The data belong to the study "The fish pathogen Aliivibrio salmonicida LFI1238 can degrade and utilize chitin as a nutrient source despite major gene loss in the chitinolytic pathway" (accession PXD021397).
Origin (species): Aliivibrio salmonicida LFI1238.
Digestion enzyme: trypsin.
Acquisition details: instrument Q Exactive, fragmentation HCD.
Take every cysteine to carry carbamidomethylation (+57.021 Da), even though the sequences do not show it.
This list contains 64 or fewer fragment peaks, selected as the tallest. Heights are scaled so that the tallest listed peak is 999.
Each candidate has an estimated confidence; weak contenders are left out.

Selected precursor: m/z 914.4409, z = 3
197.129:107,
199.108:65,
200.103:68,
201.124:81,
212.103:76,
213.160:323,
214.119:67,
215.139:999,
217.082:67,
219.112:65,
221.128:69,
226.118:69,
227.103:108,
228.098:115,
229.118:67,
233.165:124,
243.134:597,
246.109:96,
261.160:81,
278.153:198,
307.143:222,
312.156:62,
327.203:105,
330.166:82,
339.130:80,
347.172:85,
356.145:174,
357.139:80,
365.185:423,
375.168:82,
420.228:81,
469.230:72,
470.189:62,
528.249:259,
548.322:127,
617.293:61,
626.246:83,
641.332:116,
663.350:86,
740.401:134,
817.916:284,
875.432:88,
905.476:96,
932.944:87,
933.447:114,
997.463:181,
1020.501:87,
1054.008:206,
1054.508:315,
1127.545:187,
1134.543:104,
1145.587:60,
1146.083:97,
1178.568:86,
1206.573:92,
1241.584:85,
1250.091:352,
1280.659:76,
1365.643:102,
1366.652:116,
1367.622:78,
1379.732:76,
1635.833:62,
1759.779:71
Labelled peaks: 278.153 [y2 +MK], 365.185 [y3 +S], 528.249 [y4 +Y], 641.332 [y5 +L], 740.401 [y6 +V], 1365.643 [y11], 817.916 [y13^2 +LR], 875.432 [y14^2 +D], 932.944 [y15^2 +D], 997.463 [y16^2 +E], 1054.008 [y17^2 +L], 1127.545 [y18^2 +F], 1206.573 [y20^2 +GT], 1250.091 [y21^2 +S], 243.134 [b2 +LE], 330.166 [b3 +S], 347.172 [y3-H2O], 1241.584 [y21-NH3^2], 312.156 [b3-H2O], 617.293 [b6-H2O], 215.139 [a2], 201.124 [internal DL-CO], 217.082 [internal ES], 228.098 [internal SGT-H2O], 229.118 [internal DL], 233.165 [internal FL-CO], 246.109 [internal SGT], 261.160 [internal FL], 626.246 [internal PYYSD], 933.447 [y15^2 M+1], 1054.508 [y17^2 M+1], 1366.652 [y11 M+1]
Peptide: LESGTFLEDDLRPYYSDVLYSMK, probability 0.99
Calculated mass: 2740.2942 Da
Mass error: +2.4 ppm
Cleavages seen: 14 of 22
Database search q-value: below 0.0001
Protein: Transposase (VSAL_I0039, B6ENZ0)
Residues: 47-69
Precursor neutral mass: 2740.301 Da
Probable second peptide in the scan: LVNPEELKEQAIFNVENHGIVFIDEIDKICK [z=4] - 213.160 [b2], 307.143 [y2], 327.203 [b3], 420.228 [y3], 548.322 [y4], 663.350 [y5], 905.476 [y7], 1020.501 [y8], 1280.659 [y10], 1379.732 [y11]